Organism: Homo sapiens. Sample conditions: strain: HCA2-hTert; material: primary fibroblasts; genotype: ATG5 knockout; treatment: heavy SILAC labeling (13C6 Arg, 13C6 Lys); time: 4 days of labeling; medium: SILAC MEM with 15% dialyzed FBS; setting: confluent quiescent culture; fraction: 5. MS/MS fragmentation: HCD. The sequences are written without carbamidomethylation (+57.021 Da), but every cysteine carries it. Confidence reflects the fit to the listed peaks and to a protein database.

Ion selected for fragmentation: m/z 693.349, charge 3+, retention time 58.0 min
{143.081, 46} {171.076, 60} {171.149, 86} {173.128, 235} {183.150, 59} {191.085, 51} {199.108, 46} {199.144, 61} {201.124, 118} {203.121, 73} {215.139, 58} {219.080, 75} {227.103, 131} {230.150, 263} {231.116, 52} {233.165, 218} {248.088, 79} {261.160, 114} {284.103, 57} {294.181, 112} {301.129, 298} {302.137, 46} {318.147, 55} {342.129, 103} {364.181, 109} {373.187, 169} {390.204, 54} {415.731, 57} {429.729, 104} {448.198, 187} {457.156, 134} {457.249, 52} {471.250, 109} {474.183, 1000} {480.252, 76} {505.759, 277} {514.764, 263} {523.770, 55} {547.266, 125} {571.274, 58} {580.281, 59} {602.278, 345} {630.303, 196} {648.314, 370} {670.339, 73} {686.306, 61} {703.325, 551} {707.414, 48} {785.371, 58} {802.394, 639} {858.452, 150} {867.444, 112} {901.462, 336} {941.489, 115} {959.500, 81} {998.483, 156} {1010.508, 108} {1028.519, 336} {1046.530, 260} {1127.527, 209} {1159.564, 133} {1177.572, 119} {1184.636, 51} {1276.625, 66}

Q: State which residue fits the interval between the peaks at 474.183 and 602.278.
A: The interval measures 128.095 and matches lysine (K), residue mass 128.095.

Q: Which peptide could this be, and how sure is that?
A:
  YHFVTPLTSMVVTKPEDN | confident, 99%

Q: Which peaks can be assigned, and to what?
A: y4+ at 474.183 | y7+ at 802.394 | y6+ at 703.325 | b5+ at 648.314 | y5+ at 602.278 | y8+ at 901.462 | b9-H2O+ at 1028.519 | b2+ at 301.129 | internal TK at 230.150 | b9-H2O++ at 514.764 | b9+ at 1046.530 | internal VT-CO at 173.128 | b5-H2O+ at 630.303 | b3+ at 448.198 | b6++ at 373.187 | b7+ at 858.452 | y4-NH3+ at 457.156 | b10-H2O+ at 1159.564 | internal PE at 227.103 | b4+ at 547.266 | b10+ at 1177.572 | internal VT at 201.124 | b8-H2O+ at 941.489 | b6-H2O++ at 364.181 | b8-H2O++ at 471.250 | b7++ at 429.729 | internal PED at 342.129 | internal VV-CO at 171.149 | b8+ at 959.500 | y2+ at 248.088 | b8++ at 480.252 | internal SM at 219.080 | internal MV-CO at 203.121 | internal VV at 199.144 | b10-H2O++ at 580.281 | y7-NH3+ at 785.371 | internal LT at 215.139 | b9++ at 523.770 | internal SMV at 318.147 | internal MV at 231.116 | internal SM-CO at 191.085 | internal TP at 199.108

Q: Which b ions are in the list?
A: b2, b3, b4, b5, b6, b7, b8, b9 and b10.

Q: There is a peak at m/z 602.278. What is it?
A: Identity of m/z 602.278: y5+ - the last 5 residues (KPEDN), charge 1+.

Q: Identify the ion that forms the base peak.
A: At m/z 474.183: y4+, corresponding to the last 4 residues (PEDN), charge 1+.